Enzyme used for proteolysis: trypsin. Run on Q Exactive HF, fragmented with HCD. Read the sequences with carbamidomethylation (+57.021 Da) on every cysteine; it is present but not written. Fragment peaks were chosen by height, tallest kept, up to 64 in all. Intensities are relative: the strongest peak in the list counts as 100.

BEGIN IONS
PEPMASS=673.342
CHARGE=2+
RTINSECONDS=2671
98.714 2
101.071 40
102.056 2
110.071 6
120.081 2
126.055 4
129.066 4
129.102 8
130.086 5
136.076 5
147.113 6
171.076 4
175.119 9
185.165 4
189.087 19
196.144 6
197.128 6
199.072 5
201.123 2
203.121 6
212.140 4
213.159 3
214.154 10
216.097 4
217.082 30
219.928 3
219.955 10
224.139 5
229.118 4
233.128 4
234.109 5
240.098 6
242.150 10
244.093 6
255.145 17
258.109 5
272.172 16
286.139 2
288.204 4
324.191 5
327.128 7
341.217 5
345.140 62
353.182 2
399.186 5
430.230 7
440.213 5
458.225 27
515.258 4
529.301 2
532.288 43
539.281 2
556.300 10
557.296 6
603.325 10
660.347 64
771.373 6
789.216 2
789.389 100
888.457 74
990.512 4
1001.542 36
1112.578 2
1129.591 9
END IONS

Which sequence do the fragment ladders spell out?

For the precursor at m/z 673.342 in charge state 2+, the neutral mass is 1344.669 Da.

y fragments, read from the C-terminus, starting with one water and one proton (19.018):
y1 175.119: +156.101 = R
y2 272.172: +97.053 = P
y4 532.288: +260.116 = a mass that would fit L/I + M(+15.99), or P + Y
y5 603.325: +71.037 = A
y6 660.347: +57.022 = G
y7 789.389: +129.042 = E
y8 888.457: +99.068 = V
y9 1001.542: +113.085 = L/I
y10 1129.591: +128.049 = Q
Mass difference, last y ion to MH+: 216.09 = a mass that would fit D + T, or E + S

b series, N-terminal residue first, counted from a proton (1.007):
b2 217.082: +216.075 = a mass that would fit D + T, or E + S
b3 345.140: +128.058 = Q
b4 458.225: +113.085 = L/I
b5 557.296: +99.071 = V

Result: <216.075>QLVEGA<260.116>PR, incomplete where a mass is shown. Each L may be isoleucine.

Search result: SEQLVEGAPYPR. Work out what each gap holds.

SE accounts for the 216.075 gap (calc. 216.075).
PY accounts for the 260.116 gap (calc. 260.116).
Calculated mass 1344.667 Da; observed 1344.669 Da.

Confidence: confident
Identified fragments: imm. Q = 101.071 | imm. E = 102.056 | int. GA = 129.066 | imm. Y = 136.076 | y1 = 175.119 | int. LV-CO = 185.165 | a2 = 189.087 | b2-H2O = 199.072 | int. VE-CO = 201.123 | int. LV = 213.159 | int. QL-CO = 214.154 | b2 = 217.082 | int. VE = 229.118 | int. EQ-H2O = 240.098 | int. QL = 242.150 | y2-NH3 = 255.145 | int. EQ = 258.109 | y2 = 272.172 | int. VEG = 286.139 | b3-H2O = 327.128 | int. QLV = 341.217 | b3 = 345.140 | a4 = 430.230 | b4-H2O = 440.213 | b4 = 458.225 | y4-NH3 = 515.258 | a5 = 529.301 | y4 = 532.288 | b5-H2O = 539.281 | y10-H2O 2+ = 556.300 | b5 = 557.296 | y5 = 603.325 | y6 = 660.347 | y7-H2O = 771.373 | y7 = 789.389 | y8 = 888.457 | y9 = 1001.542 | y10-NH3 = 1112.578 | y10 = 1129.591